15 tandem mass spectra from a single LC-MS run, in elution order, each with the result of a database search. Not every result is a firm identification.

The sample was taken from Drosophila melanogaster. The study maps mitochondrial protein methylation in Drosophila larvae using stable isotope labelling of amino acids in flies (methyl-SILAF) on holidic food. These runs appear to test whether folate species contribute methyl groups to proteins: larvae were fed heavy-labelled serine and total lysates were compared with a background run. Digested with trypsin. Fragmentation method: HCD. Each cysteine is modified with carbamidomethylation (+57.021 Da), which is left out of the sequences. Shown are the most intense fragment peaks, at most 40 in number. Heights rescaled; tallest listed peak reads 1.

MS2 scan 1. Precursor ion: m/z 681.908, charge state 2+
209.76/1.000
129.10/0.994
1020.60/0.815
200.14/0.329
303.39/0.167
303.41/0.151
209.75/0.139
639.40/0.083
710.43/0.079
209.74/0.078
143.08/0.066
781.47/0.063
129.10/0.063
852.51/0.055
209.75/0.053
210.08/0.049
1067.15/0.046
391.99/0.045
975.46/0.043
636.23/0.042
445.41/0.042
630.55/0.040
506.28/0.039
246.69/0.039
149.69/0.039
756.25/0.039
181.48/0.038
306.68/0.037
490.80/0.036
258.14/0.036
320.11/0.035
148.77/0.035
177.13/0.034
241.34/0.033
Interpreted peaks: 143.08 -> b2, 639.40 -> y6, 710.43 -> y7, 781.47 -> y8, 852.51 -> y9, 1020.60 -> y11
Putative IDs:
1. AAAKPAAAAPAKAPR picked at isotope +1 | high
Modifications: none; Elemental formula: C60H104N20O16

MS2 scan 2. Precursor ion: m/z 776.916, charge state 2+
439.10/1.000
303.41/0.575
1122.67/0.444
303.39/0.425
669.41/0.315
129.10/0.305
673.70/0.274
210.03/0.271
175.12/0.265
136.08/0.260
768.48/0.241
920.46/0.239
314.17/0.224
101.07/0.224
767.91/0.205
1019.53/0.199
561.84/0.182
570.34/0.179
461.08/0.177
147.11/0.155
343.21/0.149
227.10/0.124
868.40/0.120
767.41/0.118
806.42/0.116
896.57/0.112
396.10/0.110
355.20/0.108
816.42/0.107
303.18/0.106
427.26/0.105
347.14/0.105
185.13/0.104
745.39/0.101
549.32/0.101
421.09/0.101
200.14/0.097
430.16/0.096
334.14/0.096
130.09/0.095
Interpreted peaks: 101.07 -> imm(Q), 175.12 -> y1, 343.21 -> y3, 355.20 -> int(PEK), 430.16 -> b4, 561.84 -> y10^2, 570.34 -> y5, 669.41 -> y6, 767.41 -> precursor-H2O^2, 767.91 -> precursor-NH3^2, 768.48 -> y7, 896.57 -> y8, 1122.67 -> y10
Putative IDs:
1. EGQDPEKVVLNPAR picked at isotope +1 | very high
Modifications: none; Elemental formula: C66H110N20O23

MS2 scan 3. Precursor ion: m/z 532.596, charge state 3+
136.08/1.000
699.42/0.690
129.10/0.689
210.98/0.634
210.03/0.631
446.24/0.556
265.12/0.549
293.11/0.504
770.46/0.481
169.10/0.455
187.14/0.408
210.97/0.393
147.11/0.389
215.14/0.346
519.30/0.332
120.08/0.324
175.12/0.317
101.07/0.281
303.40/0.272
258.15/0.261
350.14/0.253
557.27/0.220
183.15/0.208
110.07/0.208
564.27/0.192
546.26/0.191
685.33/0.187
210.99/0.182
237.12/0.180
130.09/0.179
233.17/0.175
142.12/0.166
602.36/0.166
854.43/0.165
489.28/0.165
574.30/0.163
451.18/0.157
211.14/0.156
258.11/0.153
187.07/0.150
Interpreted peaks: 101.07 -> imm(Q), 129.10 -> y1-H2O, 130.09 -> y1-NH3, 136.08 -> imm(Y), 147.11 -> y1, 187.14 -> a2, 215.14 -> b2, 258.15 -> y2-NH3, 350.14 -> int(YGE), 446.24 -> y4, 451.18 -> int(TYGE), 546.26 -> b5-H2O, 557.27 -> y5-NH3, 564.27 -> b5, 574.30 -> y5, 685.33 -> y6-NH3
Putative IDs:
1. ITYGEITDQQGNQK picked at isotope +1 | high
Modifications: none; Elemental formula: C67H107N19O26

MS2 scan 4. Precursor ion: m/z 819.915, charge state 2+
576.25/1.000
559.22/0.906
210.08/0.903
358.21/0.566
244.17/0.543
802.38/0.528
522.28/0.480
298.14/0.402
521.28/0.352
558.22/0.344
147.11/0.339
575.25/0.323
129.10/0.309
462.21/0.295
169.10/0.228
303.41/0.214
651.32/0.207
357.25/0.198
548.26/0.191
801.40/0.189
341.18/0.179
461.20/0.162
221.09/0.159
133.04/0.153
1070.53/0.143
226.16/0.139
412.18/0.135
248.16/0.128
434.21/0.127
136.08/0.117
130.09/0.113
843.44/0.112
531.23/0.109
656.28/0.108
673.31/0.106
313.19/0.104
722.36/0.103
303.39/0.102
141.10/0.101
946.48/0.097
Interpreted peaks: 129.10 -> y1-H2O, 130.09 -> y1-NH3, 133.04 -> imm(C(cam)), 147.11 -> y1, 248.16 -> y2, 521.28 -> y4, 522.28 -> y4 M+1, 946.48 -> b9
Putative IDs:
1. GGQREFTGLGNCLTK picked at isotope +1 | moderate

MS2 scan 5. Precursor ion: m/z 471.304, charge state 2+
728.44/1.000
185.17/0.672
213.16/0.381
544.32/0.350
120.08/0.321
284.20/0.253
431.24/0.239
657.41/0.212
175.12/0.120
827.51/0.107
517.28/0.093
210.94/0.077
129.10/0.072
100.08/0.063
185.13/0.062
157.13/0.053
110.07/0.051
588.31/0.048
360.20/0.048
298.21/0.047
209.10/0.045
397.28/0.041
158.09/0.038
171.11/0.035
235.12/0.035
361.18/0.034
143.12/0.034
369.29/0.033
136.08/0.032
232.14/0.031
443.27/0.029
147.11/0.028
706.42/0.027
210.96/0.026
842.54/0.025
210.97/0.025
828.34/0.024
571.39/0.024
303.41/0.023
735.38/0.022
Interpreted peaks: 143.12 -> int(VA-CO), 157.13 -> int(AL-CO), 158.09 -> y1-NH3, 171.11 -> int(VA), 175.12 -> y1, 185.13 -> int(AL), 185.17 -> a2, 213.16 -> b2, 232.14 -> y2, 284.20 -> b3, 298.21 -> int(ALL), 360.20 -> y3, 369.29 -> a4, 397.28 -> b4, 431.24 -> y4, 544.32 -> y5, 657.41 -> y6, 728.44 -> y7, 827.51 -> y8
Putative IDs:
1. IVALLAQGR picked at isotope +1 | very high
Modifications: none; Elemental formula: C42H77N13O11

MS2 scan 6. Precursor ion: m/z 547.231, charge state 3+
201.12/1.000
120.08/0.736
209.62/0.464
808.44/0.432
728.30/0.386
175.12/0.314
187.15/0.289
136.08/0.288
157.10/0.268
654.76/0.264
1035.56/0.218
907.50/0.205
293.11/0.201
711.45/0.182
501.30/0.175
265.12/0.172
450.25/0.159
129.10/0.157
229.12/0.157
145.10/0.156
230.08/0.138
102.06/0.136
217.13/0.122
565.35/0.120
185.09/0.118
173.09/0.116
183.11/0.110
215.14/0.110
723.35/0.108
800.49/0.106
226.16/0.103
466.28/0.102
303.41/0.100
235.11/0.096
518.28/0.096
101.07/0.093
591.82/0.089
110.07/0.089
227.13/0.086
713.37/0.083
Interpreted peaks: 101.07 -> imm(Q), 102.06 -> imm(E), 120.08 -> imm(F), 157.10 -> a2, 175.12 -> y1, 185.09 -> b2, 450.25 -> y3, 654.76 -> y11^2, 723.35 -> y6, 728.30 -> y12^2
Putative IDs:
1. SPFSEMSEGSEFQR plus a sodium ion in place of a proton (+21.982 Da), site not determined | low

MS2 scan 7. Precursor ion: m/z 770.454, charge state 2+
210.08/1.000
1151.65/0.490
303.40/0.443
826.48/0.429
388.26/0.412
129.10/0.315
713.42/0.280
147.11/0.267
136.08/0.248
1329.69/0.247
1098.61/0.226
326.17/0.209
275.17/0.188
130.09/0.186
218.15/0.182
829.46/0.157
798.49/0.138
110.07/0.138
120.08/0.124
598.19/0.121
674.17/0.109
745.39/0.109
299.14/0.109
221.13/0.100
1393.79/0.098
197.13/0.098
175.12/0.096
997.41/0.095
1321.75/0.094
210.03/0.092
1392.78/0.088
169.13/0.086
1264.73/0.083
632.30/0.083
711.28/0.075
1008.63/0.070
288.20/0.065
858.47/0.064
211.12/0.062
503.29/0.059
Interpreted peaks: 129.10 -> y1-H2O, 130.09 -> y1-NH3, 147.11 -> y1, 211.12 -> b2-NH3, 218.15 -> y2, 275.17 -> y3, 326.17 -> int(PLD), 388.26 -> y4, 503.29 -> y5, 713.42 -> y7, 798.49 -> a8, 826.48 -> b8, 1151.65 -> b11, 1264.73 -> b12, 1321.75 -> b13, 1392.78 -> b14, 1393.79 -> b14 M+1
Putative IDs:
1. AREVGLTVPLDLGAK picked at isotope +1 | high
Modifications: none; Elemental formula: C68H119N19O21

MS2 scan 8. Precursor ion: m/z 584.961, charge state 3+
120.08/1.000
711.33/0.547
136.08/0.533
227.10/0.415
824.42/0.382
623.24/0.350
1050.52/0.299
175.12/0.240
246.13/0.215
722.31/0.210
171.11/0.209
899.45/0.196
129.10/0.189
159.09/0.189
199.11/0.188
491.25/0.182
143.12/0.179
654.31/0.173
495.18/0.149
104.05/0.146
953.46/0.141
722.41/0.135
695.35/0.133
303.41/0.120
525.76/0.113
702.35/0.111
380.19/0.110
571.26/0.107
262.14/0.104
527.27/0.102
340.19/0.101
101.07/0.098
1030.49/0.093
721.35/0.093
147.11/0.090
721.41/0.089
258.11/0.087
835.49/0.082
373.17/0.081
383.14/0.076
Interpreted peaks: 101.07 -> imm(Q), 104.05 -> imm(M), 129.10 -> y1-H2O, 136.08 -> imm(Y), 143.12 -> a2, 147.11 -> y1, 171.11 -> b2, 199.11 -> int(PE-CO), 227.10 -> int(PE), 246.13 -> y4^2, 258.11 -> int(AEG), 262.14 -> y2, 340.19 -> int(LPE), 373.17 -> y3-NH3, 491.25 -> y4, 525.76 -> y9^2, 571.26 -> b6-H2O, 654.31 -> y5, 702.35 -> b7, 711.33 -> y6, 824.42 -> y7, 953.46 -> y8, 1050.52 -> y9
Putative IDs:
1. VAEGMTLPELGYTQDK picked at isotope +1 | very high
Modifications: none; Elemental formula: C76H122N18O27S

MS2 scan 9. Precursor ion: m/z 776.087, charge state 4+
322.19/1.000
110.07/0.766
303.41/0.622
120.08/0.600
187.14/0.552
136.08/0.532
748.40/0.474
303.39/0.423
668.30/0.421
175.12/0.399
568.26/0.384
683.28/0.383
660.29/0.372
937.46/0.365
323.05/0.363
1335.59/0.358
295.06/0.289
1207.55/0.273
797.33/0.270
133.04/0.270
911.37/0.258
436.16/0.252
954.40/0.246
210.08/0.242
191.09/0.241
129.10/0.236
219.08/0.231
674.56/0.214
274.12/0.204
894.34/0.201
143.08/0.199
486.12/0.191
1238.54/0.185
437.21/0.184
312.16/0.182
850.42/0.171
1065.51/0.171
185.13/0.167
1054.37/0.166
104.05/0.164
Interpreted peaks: 104.05 -> imm(M), 110.07 -> imm(H), 120.08 -> imm(F), 133.04 -> imm(C(cam)), 136.08 -> imm(Y), 175.12 -> y1, 191.09 -> a2, 219.08 -> b2, 322.19 -> y2, 437.21 -> y3, 568.26 -> y4, 683.28 -> y5, 797.33 -> y6, 894.34 -> y7-NH3, 911.37 -> y7, 1054.37 -> y8-NH3
Putative IDs:
1. SMVHGVLTHEMIHMFDYCNNDMDFR picked at isotope +2 | high
Modifications: only the fixed ones; Elemental formula: C132H195N37O40S5

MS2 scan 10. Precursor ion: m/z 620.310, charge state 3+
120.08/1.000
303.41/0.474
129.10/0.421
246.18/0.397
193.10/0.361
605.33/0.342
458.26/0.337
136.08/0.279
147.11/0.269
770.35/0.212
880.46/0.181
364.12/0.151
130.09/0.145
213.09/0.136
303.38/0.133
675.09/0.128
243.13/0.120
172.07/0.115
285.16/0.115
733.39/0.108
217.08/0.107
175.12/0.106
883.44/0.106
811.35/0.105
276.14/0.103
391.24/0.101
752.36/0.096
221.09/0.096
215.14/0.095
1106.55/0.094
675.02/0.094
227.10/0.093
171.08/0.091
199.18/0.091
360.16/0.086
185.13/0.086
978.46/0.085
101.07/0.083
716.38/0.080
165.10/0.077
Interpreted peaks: 101.07 -> imm(Q), 120.08 -> imm(F), 129.10 -> y1-H2O, 130.09 -> y1-NH3, 147.11 -> y1, 213.09 -> int(PD), 217.08 -> b2, 227.10 -> int(PE), 246.18 -> y2, 276.14 -> int(FQ), 360.16 -> int(FPD), 364.12 -> b3, 458.26 -> y4, 605.33 -> y5, 733.39 -> y6, 752.36 -> b6, 880.46 -> y7, 978.46 -> b8, 1106.55 -> y9
Putative IDs:
1. TDM(ox)LKFPEFQFPDVK picked at isotope +1 | very high
Modifications: oxidation on M3; Elemental formula: C87H128N18O25S

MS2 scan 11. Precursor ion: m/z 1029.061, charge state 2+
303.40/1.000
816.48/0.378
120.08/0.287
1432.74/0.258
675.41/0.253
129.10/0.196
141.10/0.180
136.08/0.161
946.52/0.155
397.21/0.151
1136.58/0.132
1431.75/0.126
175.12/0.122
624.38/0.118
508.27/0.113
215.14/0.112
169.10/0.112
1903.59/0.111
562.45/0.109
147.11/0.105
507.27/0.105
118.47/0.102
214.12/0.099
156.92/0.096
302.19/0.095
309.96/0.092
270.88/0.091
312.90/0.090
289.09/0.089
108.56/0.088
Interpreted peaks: 120.08 -> imm(F), 141.10 -> a2, 169.10 -> b2, 175.12 -> y1, 397.21 -> b4, 507.27 -> y4, 508.27 -> b5-NH3, 624.38 -> b6, 816.48 -> y7, 1431.75 -> y12
Putative IDs:
1. APLDKVCNVLEPVLGFQR picked at isotope +2 | high
2. APLDKVCN(deam)VLEPVLGFQR picked at isotope +1 | very low
Deamidation and a 13C precursor both add about 1 Da.
Modifications: only the fixed ones; Elemental formula: C92H151N25O26S

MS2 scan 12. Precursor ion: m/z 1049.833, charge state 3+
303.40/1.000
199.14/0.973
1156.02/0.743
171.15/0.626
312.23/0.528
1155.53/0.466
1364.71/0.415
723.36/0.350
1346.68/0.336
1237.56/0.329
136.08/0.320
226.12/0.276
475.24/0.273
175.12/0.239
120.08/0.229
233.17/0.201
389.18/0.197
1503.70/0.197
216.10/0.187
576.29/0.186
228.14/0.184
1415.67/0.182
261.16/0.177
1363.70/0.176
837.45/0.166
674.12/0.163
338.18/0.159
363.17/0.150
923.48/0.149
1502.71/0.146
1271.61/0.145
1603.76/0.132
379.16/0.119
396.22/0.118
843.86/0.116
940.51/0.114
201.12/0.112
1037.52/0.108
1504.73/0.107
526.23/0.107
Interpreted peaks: 120.08 -> imm(F), 136.08 -> imm(Y), 171.15 -> a2, 175.12 -> y1, 199.14 -> b2, 201.12 -> int(SI), 216.10 -> int(SQ), 226.12 -> int(PQ), 233.17 -> int(LF-CO), 261.16 -> int(LF), 312.23 -> b3, 338.18 -> y2, 363.17 -> int(FSQ), 379.16 -> int(SQY), 389.18 -> int(QYP), 475.24 -> y3, 526.23 -> int(FSQY), 576.29 -> y4, 723.36 -> y5, 837.45 -> b7, 923.48 -> y7, 1037.52 -> y8, 1155.53 -> y20^2, 1156.02 -> y20^2 M+1, 1271.61 -> y10, 1415.67 -> y12, 1502.71 -> y13, 1603.76 -> y14
Putative IDs:
1. VVLFSQYPQYSCATSGSSFNSIFTHYR picked at isotope +1 | high
Modifications: only the fixed ones; Elemental formula: C143H204N36O43S

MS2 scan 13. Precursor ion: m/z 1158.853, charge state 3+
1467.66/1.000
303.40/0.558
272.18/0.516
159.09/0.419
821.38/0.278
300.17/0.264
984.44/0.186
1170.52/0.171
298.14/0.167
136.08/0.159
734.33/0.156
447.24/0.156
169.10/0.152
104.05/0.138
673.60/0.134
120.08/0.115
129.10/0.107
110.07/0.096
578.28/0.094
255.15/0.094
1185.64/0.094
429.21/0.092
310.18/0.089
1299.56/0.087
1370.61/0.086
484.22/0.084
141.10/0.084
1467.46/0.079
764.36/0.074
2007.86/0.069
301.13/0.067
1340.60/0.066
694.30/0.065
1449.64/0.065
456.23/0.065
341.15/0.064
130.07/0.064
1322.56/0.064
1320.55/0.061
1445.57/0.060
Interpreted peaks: 104.05 -> imm(M), 110.07 -> imm(H), 120.08 -> imm(F), 129.10 -> y1-H2O, 136.08 -> imm(Y), 141.10 -> int(AP-CO), 159.09 -> imm(W), 169.10 -> int(AP), 272.18 -> a2, 298.14 -> int(PAE), 300.17 -> b2, 301.13 -> int(HY), 310.18 -> y2, 429.21 -> b3, 447.24 -> y3, 484.22 -> int(PAEW), 578.28 -> y4, 694.30 -> int(PHVNMD), 734.33 -> y11^2, 764.36 -> y5, 821.38 -> y6, 984.44 -> y7, 1170.52 -> y8, 1299.56 -> y9, 1370.61 -> y10, 1449.64 -> y24^2, 1467.66 -> y11
Putative IDs:
1. WIEFAPHVNMDYDGSMIPAEWYGWMHYK picked at isotope +1 | very high
Modifications: none; Elemental formula: C164H217N37O42S3

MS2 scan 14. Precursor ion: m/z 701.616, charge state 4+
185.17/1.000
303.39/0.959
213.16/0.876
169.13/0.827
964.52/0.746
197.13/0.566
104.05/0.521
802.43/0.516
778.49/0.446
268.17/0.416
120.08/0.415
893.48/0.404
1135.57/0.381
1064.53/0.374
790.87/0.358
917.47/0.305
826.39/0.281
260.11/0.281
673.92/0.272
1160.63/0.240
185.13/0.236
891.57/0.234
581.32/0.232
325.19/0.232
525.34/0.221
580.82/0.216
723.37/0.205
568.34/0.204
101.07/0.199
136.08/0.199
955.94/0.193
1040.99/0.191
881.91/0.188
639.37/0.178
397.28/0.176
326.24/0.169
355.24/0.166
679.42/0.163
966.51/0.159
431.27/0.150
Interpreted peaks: 101.07 -> imm(Q), 104.05 -> imm(M), 120.08 -> imm(F), 136.08 -> imm(Y), 169.13 -> int(PV-CO), 185.13 -> int(LA), 185.17 -> a2, 197.13 -> int(PV), 213.16 -> b2, 260.11 -> int(MQ), 325.19 -> int(AGPV), 326.24 -> b3, 355.24 -> int(VLAA), 397.28 -> b4, 431.27 -> y3, 525.34 -> b6, 568.34 -> y4, 639.37 -> y5, 778.49 -> b9, 790.87 -> y13^2, 802.43 -> y6, 826.39 -> y14^2, 881.91 -> y15-NH3^2, 891.57 -> b10, 917.47 -> y7, 955.94 -> y16^2, 1040.99 -> y18^2, 1064.53 -> y8, 1135.57 -> y9
Putative IDs:
1. LVLAAGPVGLMQAACDVAFDYAHQRK picked at isotope +2 | very high
Modifications: only the fixed ones; Elemental formula: C124H197N35O35S2

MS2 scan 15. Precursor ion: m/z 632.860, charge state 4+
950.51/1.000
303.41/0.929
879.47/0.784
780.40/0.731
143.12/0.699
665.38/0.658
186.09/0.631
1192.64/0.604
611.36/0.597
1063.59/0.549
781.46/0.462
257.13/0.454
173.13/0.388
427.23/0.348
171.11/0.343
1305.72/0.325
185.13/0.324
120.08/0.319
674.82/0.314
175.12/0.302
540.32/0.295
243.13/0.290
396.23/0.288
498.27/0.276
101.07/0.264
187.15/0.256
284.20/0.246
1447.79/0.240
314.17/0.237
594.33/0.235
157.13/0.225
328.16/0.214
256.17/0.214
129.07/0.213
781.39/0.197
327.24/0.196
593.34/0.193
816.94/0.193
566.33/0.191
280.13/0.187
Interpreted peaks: 101.07 -> imm(Q), 129.07 -> int(AG), 143.12 -> a2, 157.13 -> int(IA-CO), 171.11 -> b2, 175.12 -> y1, 185.13 -> int(IA), 186.09 -> int(GQ), 243.13 -> int(LE), 256.17 -> int(AAL), 257.13 -> int(AGQ), 284.20 -> b3, 314.17 -> int(ALE), 328.16 -> int(AGQA), 540.32 -> b6, 593.34 -> b7-H2O, 594.33 -> b7-NH3, 611.36 -> b7, 665.38 -> y5, 780.40 -> y6, 781.46 -> b9, 816.94 -> y15^2, 879.47 -> y7, 950.51 -> y8, 1063.59 -> y9, 1192.64 -> y10, 1305.72 -> y11, 1447.79 -> y13
Putative IDs:
1. IGIAGQALGIGQAALELAVDYAQKR picked at isotope +2 | very high
Modifications: none; Elemental formula: C112H188N32O34